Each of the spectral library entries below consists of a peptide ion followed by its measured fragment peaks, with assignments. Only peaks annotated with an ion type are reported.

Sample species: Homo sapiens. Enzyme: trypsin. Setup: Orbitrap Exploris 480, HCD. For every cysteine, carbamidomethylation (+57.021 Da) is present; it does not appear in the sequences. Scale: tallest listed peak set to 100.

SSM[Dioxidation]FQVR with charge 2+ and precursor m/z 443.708
120.081,43.7 = imm. F
147.077,39.8 = a2
175.071,24.8 = b2
175.119,24.4 = y1
274.186,13.1 = y2
320.091,21.1 = b3-H2O
338.102,17.6 = b3
400.192,12.2 = y6++
402.246,36.3 = y3
434.703,12.2 = precursor-H2O++
549.314,100.0 = y4
712.345,83.4 = y5
799.378,25.0 = y6
Probability correct: 90%